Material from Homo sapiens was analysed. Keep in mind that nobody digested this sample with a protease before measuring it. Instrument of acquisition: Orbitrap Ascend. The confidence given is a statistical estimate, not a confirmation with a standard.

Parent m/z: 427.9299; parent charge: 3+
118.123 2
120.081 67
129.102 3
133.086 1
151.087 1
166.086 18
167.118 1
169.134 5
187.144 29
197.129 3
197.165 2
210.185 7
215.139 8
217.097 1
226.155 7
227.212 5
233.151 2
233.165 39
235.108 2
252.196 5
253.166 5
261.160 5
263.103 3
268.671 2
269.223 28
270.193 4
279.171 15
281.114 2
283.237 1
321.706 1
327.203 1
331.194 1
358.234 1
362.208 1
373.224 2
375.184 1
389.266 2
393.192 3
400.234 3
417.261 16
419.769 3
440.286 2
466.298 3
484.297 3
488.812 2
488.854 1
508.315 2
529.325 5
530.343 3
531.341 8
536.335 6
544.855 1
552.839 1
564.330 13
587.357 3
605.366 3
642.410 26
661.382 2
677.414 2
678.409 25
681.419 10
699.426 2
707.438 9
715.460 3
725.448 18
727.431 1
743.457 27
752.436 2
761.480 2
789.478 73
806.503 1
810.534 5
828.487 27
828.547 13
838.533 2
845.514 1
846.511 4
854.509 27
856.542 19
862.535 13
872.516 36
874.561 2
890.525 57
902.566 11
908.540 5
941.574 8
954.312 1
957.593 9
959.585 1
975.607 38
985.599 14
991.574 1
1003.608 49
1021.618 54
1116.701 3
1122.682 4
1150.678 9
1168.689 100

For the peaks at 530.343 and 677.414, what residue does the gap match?
gap=147.071; residue=phenylalanine (F); residue mass=147.068

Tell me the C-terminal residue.
F, phenylalanine.

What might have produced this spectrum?
IFIRFPKTLF
Conf.: confident
Could also be: nothing close

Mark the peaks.
120.081 → immonium F
166.086 → y1
187.144 → TL-CO internal
197.129 → TL-H2O internal
215.139 → TL internal
226.155 → PK internal
233.165 → a2
261.160 → b2
270.193 → IR internal
279.171 → y2
327.203 → PKT internal
362.208 → y3-H2O
373.224 → FPK internal
417.261 → FIR internal
440.286 → PKTL internal
508.315 → y4
529.325 → RFPK internal
530.343 → b4
564.330 → FIRF internal
587.357 → y5-H2O
605.366 → y5
677.414 → b5
752.436 → y6
890.525 → y7-H2O
902.566 → b7
908.540 → y7
985.599 → b8-H2O
1003.608 → b8
1021.618 → y8
1116.701 → b9
1150.678 → y9-H2O
1168.689 → y9

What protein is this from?
Unconventional myosin-Ic (MYO1C, O00159), residues 715 to 724.

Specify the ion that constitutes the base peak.
It is y9 at m/z 1168.689: the last 9 residues (FIRFPKTLF), charge 1+.